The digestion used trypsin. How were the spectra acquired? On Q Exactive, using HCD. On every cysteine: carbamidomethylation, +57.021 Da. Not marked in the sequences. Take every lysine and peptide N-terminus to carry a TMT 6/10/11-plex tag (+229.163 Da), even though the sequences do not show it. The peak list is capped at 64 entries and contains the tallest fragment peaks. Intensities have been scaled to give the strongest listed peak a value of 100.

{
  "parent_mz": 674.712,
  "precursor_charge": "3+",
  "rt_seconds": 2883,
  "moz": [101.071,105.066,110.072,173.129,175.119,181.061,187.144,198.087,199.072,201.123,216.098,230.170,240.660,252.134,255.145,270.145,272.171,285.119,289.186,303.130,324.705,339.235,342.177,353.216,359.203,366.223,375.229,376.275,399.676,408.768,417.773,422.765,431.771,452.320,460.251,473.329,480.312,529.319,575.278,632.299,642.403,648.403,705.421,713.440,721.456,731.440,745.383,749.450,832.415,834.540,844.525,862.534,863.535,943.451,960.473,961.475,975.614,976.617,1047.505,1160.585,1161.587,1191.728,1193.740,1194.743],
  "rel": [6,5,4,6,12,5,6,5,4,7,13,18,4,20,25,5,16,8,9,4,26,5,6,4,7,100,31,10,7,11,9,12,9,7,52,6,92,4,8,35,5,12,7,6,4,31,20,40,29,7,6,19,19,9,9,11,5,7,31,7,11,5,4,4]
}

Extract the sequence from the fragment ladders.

At charge 3+, a precursor m/z of 674.712 gives a neutral mass of 2021.114 Da.

y series from the C-terminal end, starting value H2O + H+ (19.018):
y1 175.119: +156.101 = R
y2 272.171: +97.052 = P
y3 359.203: +87.032 = S
y4 460.251: +101.048 = T
y5 575.278: +115.027 = D
y6 632.299: +57.021 = G
y7 745.383: +113.084 = L/I
y8 832.415: +87.032 = S
y9 960.473: +128.058 = Q
y10 1047.505: +87.032 = S
y11 1160.585: +113.080 = L/I
MH+ exceeds the last y ion by 861.54, corresponding to a gap that this step does not resolve

Starting from a proton (1.007), the b series reads from the N-terminus:
b2 480.312: +479.305 = a gap, perhaps H + L/I, after taking off the terminal +229.16
b4 648.403: +168.091 = a gap, perhaps A + P
b5 749.450: +101.047 = T
b6 862.534: +113.084 = L/I
b7 975.614: +113.080 = L/I

Result: [479.305][168.091]TLLSQSLGDTSPR, incomplete where a mass is shown. L = Leu or Ile.

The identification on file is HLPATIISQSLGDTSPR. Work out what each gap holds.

479.305: [+229.1629]-HL, 479.306 by calculation
168.091: PA, 168.090 by calculation
The peptide's calculated mass is 2021.111 Da.

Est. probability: 99%
Identified fragments:
b5-H2O++	366.223
b2+	480.312
y4+	460.251
b5+	749.450
y6+	632.299
b5++	375.229
y10+	1047.505
b5-H2O+	731.440
y8+	832.415
b4++	324.705
y2-NH3+	255.145
y7+	745.383
PAT-H2O internal	252.134
b6+ M+1	863.535
b6+	862.534
whole tag	230.170
y2+	272.171
SQ internal	216.098
y1+	175.119
b4+	648.403
b6-H2O++	422.765
b6++	431.771
y9+	960.473
b3++	289.186
y9-NH3+	943.451
y5+	575.278
SQS-H2O internal	285.119
y3+	359.203
a2+	452.320
y11+	1160.585
a6+	834.540
IS internal	201.123
b6-H2O+	844.525
y3-NH3+	342.177
IS-CO internal	173.129
imm Q	101.071
SQ-H2O internal	198.087
PAT internal	270.145
a1+	339.235
b7+	975.614
SQS internal	303.130
b2++	240.660
imm H	110.072
a5+	721.456